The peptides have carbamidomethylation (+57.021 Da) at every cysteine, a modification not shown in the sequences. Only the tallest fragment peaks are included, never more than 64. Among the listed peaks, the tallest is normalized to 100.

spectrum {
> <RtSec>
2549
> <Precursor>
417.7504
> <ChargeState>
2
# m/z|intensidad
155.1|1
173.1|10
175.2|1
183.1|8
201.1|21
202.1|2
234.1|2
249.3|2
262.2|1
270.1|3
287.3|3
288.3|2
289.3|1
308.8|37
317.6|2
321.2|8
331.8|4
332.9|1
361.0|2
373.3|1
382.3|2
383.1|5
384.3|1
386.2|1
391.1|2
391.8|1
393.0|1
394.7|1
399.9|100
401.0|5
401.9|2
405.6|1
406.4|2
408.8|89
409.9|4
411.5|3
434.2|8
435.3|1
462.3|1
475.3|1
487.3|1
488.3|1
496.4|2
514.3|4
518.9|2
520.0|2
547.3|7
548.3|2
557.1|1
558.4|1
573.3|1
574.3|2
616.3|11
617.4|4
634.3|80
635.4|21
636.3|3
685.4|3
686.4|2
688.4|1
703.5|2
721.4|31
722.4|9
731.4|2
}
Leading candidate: ISSLLSSK
Probability correct: 98%
PTMs: none
Calculated mass: 833.4858 Da
Precursor mass error: +0.5 ppm
Bond coverage: 5 of 7
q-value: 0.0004
Observed mass: 833.486 Da
Matched peaks:
a2 173.1
b2-H2O 183.1
b2 201.1
b3-H2O 270.1
y6-H2O++ 308.8
y6++ 317.6
y3 321.2
p-H2O++ 408.8
y4 434.2
y4 isotope 435.3
b5 514.3
y5 547.3
y5 isotope 548.3
y6-H2O 616.3
y6 634.3
y6 isotope 635.4
y7 721.4
y7 isotope 722.4

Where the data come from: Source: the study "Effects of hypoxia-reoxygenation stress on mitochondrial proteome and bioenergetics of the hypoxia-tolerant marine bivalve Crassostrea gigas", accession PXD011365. Sample species: Magallana gigas. Experimental condition: material: gill mitochondria; extract: phosphoprotein-enriched mitochondrial proteins. Protein digestion was performed with trypsin. For these spectra the fragmentation method was CID. Expect fragment mass errors of up to 0.5 m/z.